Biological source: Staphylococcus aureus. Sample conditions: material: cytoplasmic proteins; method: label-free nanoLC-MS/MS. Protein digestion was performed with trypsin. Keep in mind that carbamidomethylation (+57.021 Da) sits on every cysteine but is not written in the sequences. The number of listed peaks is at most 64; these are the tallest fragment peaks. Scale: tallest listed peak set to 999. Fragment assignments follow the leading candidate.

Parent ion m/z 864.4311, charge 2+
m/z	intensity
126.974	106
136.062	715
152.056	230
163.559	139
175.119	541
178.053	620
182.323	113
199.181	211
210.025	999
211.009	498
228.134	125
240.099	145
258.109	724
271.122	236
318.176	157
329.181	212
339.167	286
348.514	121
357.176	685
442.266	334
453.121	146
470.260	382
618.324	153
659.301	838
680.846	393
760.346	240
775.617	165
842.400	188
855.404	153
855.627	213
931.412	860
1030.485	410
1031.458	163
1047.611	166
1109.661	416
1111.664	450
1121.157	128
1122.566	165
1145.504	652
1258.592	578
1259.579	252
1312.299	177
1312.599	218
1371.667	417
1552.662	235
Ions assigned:
y3	318.18
y6	659.30
y7	760.35
y9	931.41
y10	1030.49
y11	1145.50
y12	1258.59
y13	1371.67
b3	258.11
b4	357.18
b5	470.26
b3-H2O	240.10
b4-H2O	339.17
a4	329.18
a5	442.27
int(GAV)	228.13
Proposed peptides:
* EGAVIIDVGNTPDENGK [0.90]
Modifications: none | Molecular formula: C72H118N20O29 | Theoretical neutral mass: 1726.8374 Da | Precursor mass error: +6.0 ppm | Cleavages seen: 9 of 16 | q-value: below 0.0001 | From protein: Bifunctional protein FolD (folD, Q99V34) | Protein positions: 222-238 | Taxon: Staphylococcus aureus | Neutral mass: 1726.848 Da | Residues whose order the peaks leave open: E1-A3, G9-N10, P12-E14, N15-K17